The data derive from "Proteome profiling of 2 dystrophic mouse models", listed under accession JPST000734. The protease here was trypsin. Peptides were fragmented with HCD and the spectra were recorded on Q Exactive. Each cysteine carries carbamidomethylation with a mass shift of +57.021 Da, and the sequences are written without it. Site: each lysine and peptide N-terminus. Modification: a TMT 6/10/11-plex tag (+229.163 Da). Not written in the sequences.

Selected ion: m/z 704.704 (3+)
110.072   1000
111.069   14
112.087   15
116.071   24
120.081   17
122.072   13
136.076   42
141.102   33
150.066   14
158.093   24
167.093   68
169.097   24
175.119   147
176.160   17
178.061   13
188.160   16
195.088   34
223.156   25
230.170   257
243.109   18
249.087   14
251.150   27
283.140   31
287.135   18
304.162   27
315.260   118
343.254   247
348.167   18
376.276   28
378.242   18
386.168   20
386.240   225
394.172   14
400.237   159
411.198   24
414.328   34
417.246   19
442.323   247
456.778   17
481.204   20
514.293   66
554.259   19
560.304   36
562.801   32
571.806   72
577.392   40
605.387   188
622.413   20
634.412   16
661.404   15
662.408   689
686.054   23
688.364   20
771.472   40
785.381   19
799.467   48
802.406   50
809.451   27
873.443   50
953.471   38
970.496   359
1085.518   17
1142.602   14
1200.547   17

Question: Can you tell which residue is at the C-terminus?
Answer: The residue is arginine (R).

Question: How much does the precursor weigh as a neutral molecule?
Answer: The calculation (m/z − 1.00728) × 3 returns 2111.090 Da.

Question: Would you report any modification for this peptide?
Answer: Yes, record methylation on E13.

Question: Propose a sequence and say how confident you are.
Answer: IVYGHLDDPANQE(me)IER (good)

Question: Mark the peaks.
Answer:
110.072 imm. H
112.087 imm. R-NH3
136.076 imm. Y
141.102 PA-CO internal
158.093 y1-NH3+
167.093 GH-CO internal
169.097 PA internal
175.119 y1+
195.088 GH internal
223.156 HL-CO internal
230.170 tag ion
243.109 NQ internal
251.150 HL internal
283.140 PAN internal
287.135 y2-NH3+
304.162 y2+
315.260 a1+
343.254 b1+
386.168 NQE(me) internal
400.237 b5++
411.198 PANQ internal
414.328 a2+
417.246 y3+
442.323 b2+
456.778 b6++
481.204 HLDD internal
514.293 b7++
554.259 PANQE(me) internal
560.304 y4+
562.801 b8-H2O++
571.806 b8++
577.392 a3+
605.387 b3+
634.412 a4+
662.408 b4+
688.364 y5+
771.472 a5+
785.381 y6-NH3+
799.467 b5+
802.406 y6+
873.443 y7+
953.471 y8-NH3+
970.496 y8+
1085.518 y9+
1142.602 b8+
1200.547 y10+

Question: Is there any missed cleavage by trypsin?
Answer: None.

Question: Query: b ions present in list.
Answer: b1, b2, b3, b4, b5, b6, b7 and b8.

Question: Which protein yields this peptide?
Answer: Aconitate hydratase, mitochondrial (Aco2, Q99KI0), residues 69 to 84.

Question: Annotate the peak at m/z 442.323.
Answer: m/z: 442.323 | Ion: b2+ | Description: the first 2 residues (IV), charge 1+